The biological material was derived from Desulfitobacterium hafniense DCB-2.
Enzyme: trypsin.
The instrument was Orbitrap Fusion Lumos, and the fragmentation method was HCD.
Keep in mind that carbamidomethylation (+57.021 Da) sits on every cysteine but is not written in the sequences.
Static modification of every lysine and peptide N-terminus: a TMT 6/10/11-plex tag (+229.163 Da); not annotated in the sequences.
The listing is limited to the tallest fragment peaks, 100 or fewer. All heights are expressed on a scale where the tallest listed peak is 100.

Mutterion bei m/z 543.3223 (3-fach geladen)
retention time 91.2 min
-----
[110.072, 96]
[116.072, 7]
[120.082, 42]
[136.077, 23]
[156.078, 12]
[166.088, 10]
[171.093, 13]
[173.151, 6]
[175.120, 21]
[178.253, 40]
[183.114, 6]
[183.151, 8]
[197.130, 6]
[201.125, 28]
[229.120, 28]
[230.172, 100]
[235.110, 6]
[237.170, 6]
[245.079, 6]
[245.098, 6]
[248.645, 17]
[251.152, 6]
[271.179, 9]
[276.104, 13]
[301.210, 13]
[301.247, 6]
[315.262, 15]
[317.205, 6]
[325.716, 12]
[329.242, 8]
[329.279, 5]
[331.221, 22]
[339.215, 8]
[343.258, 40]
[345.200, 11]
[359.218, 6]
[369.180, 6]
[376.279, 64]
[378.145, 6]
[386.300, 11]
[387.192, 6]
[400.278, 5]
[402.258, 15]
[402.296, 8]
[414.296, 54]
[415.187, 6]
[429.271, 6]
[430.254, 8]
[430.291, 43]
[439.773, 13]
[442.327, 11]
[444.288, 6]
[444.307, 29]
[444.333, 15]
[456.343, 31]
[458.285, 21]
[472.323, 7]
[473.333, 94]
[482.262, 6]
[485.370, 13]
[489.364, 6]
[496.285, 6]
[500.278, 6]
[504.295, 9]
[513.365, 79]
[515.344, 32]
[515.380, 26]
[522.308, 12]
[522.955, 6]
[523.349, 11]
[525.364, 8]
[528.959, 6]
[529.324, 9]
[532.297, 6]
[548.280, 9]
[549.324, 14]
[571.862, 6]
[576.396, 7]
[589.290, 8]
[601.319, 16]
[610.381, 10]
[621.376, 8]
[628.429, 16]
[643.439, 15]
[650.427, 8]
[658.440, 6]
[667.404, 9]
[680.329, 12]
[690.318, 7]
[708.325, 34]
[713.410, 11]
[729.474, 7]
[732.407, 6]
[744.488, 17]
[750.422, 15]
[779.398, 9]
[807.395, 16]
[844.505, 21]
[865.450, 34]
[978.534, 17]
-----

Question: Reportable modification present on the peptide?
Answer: No, nothing to report.

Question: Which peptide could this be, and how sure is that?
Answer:
1. ALVHLDEVAYIR 99%

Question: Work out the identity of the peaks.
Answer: 110.07: Imm-H, 136.08: Imm-Y, 175.12: y1, 230.17: cleaved tag, 271.18: y2-NH3, 301.21: b1, 325.72: b4++, 386.30: a2, 414.30: b2, 415.19: internal DEVA, 439.77: b6++, 485.37: a3, 504.30: b7++, 513.37: b3, 522.31: y4, 621.38: y5, 650.43: b4, 732.41: y6-H2O, 750.42: y6, 865.45: y7, 978.53: y8